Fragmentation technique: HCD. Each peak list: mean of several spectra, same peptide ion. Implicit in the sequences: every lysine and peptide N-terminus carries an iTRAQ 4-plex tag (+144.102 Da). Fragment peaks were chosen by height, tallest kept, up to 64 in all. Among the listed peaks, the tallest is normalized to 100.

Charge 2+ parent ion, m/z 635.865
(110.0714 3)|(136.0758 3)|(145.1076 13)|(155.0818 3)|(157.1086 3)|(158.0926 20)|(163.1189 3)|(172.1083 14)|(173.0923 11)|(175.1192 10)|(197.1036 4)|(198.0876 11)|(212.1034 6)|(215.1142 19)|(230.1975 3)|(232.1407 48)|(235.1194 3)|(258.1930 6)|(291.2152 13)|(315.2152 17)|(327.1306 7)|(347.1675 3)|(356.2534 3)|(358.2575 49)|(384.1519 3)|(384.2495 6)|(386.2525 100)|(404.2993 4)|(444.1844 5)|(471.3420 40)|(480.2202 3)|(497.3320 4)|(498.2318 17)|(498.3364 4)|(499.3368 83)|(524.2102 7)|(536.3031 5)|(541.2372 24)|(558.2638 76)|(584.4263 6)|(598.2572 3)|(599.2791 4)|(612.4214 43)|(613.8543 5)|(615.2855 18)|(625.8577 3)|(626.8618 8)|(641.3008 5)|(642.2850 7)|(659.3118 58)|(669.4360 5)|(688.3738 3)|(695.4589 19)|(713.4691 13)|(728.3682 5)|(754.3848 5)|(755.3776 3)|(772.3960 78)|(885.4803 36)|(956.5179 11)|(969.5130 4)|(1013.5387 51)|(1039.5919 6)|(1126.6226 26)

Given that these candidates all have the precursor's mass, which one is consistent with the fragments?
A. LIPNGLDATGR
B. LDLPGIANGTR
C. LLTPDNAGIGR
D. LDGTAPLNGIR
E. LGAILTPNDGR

LGAILTPNDGR, candidate E. b and y ions matched: 5 for A, 4 for B, 5 for C, 3 for D and 16 for E.

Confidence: high
Assignments: 145.1076 (tag ion); 157.1086 (y1-H2O); 158.0926 (y1-NH3); 175.1192 (y1); 212.1034 (PN internal); 215.1142 (y2-NH3); 230.1975 (a1); 232.1407 (y2); 258.1930 (b1); 315.2152 (b2); 327.1306 (PND internal); 347.1675 (y3); 358.2575 (a3); 384.1519 (PNDG internal); 386.2525 (b3); 444.1844 (y4-NH3); 471.3420 (a4); 499.3368 (b4); 541.2372 (y5-NH3); 558.2638 (y5); 584.4263 (a5); 612.4214 (b5); 626.8618 (prec-H2O++); 641.3008 (y6-H2O); 642.2850 (y6-NH3); 659.3118 (y6); 695.4589 (b6-H2O); 713.4691 (b6); 754.3848 (y7-H2O); 755.3776 (y7-H2O 13C); 772.3960 (y7); 885.4803 (y8); 956.5179 (y9); 1013.5387 (y10); 1039.5919 (b9)